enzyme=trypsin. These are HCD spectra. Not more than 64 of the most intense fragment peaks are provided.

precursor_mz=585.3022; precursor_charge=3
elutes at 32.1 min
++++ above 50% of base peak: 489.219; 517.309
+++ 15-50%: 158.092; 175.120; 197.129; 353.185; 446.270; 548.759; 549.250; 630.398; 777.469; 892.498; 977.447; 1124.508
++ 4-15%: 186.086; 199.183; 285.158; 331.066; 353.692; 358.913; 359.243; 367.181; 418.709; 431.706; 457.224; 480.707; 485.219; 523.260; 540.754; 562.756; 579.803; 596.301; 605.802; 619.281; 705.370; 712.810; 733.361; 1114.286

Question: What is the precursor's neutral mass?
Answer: The expression (m/z − 1.00728) × 3 evaluates to 1752.885 Da.

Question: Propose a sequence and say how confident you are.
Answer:
* [Gln->pyro-Glu]-QLQKDHEDFLASLAR (prob. 99%)

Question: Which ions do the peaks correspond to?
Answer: y1-NH3 (158.092), y1 (175.120), a2 (197.129), b3 (353.185), y3 (359.243), b6++ (367.181), b7++ (431.706), y4 (446.270), b8-NH3++ (480.707), b8++ (489.219), y5 (517.309), b9++ (562.756), y10++ (579.803), b5 (596.301), y6 (630.398), a6 (705.370), b6 (733.361), y7 (777.469), y8 (892.498), b8 (977.447), b9 (1124.508)

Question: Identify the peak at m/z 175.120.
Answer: That's y1 at m/z 175.120, in other words the last residue (R), charge 1+.

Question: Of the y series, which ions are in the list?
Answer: y1, y3, y4, y5, y6, y7, y8 and y10.

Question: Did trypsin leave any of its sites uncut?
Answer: The count is 1, after K4.

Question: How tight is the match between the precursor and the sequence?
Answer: Theoretical m/z 585.3004; mass error +3.0 ppm.